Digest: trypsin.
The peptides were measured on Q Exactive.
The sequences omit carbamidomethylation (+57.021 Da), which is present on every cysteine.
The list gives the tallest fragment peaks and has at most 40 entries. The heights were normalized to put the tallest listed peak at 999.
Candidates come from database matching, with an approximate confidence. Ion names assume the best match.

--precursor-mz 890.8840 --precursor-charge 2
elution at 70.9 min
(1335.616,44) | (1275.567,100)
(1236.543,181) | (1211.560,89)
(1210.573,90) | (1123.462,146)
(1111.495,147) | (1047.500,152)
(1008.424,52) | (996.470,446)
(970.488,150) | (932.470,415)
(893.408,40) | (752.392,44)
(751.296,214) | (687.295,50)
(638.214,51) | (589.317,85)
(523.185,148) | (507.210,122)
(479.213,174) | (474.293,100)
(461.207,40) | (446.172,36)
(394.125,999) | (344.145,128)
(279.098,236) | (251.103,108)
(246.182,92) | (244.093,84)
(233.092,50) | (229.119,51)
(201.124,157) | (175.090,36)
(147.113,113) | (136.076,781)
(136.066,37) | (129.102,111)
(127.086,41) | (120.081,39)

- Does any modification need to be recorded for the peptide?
  The answer is yes: oxidation on M8.

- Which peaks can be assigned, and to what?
  147.113 = y1 +K | 246.182 = y2 +V | 474.293 = y4 +LD | 589.317 = y5 +D | 996.470 = y8 +PM(+15.99)Y | 1111.495 = y9 +D | 279.098 = b2 +YD | 394.125 = b3 +D | 507.210 = b4 +L | 129.102 = y1-H2O | 932.470 = y8-CH4SO | 1047.500 = y9-CH4SO | 251.103 = a2 | 479.213 = a4 | 201.124 = int DL-CO | 229.119 = int DL | 344.145 = int DDL | 523.185 = int YDPM(+15.99) | 751.296 = int PM(+15.99)YDLD | 136.076 = imm. Y

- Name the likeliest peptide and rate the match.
  YDDLYDPM(+15.99)YDLDVK
Estimated confidence: 0.99